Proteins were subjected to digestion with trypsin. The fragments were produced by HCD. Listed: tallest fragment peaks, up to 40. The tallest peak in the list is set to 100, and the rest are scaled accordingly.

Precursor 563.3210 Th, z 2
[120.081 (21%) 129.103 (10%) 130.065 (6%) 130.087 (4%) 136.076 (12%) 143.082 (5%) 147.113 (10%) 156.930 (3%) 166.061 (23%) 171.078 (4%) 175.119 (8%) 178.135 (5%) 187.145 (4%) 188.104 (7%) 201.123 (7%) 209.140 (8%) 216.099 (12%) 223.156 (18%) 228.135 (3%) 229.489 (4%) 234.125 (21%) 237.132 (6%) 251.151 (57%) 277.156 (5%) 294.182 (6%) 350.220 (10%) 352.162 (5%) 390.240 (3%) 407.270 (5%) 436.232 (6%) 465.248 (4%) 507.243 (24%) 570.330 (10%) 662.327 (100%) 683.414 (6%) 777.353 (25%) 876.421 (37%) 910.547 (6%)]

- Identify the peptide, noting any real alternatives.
  NTNLLYLFK (99%)

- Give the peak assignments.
  imm F = 120.081 | y1-H2O+ = 129.103 | y1-NH3+ = 130.087 | imm Y = 136.076 | y1+ = 147.113 | a2+ = 188.104 | b2+ = 216.099 | y2-NH3+ = 277.156 | y2+ = 294.182 | y3-NH3+ = 390.240 | y3+ = 407.270 | y4+ = 570.330 | y5+ = 683.414 | y7+ = 910.547
Likely co-fragmented peptide: LHVDPENFR, 2+, precursor 563.79. Ions: y1+ = 175.119 | b2+ = 251.151 | b3+ = 350.220 | y3+ = 436.232 | b4+ = 465.248 | y5+ = 662.327 | y6+ = 777.353 | y7+ = 876.421